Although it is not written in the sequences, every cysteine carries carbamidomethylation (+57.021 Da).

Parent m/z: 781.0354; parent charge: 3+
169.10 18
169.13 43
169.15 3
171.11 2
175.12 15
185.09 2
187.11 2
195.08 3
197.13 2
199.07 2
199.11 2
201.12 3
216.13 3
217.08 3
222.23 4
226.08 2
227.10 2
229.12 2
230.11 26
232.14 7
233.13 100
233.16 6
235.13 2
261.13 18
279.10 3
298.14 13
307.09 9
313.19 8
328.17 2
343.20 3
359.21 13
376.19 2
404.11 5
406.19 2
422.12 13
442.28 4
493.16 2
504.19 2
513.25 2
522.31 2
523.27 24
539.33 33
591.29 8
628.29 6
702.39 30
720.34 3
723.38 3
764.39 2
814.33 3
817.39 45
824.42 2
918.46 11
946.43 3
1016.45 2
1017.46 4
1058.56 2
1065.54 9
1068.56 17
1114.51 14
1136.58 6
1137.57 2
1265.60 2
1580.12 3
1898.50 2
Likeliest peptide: TQLPGMVQDADAPAEPETMPSR (0.90)
Mods: none | Elemental formula: C97H157N27O36S2 | Calculated monoisotopic mass: 2340.0726 Da | Intensity explained: 25% | Bonds covered: 10 of 21 | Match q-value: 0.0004 | Protein match: Gelsolin (SMACR_02222, A0A8S8ZRN0) | Residues whose order the peaks leave open: T1-Q2, P4-A12, T18-M19, P20-S21
Marked peaks: {"175.12": "y1", "230.11": "b2", "298.14": "PAE internal", "343.20": "b3", "359.21": "y3", "513.25": "PGMVQ internal", "591.29": "y5", "720.34": "y6", "817.39": "y7", "946.43": "y8", "1017.46": "y9", "1114.51": "y10"}

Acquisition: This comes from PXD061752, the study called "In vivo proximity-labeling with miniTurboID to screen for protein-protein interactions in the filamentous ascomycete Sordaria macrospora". Material from Sordaria macrospora was analysed. Sample conditions: material: mycelium, biotin affinity-enriched proteins; medium: Biomalt maize medium. The proteins had been digested by trypsin. The mass spectrometer was Q Exactive HF. Charge deconvolution was applied to those fragments whose charge was readable.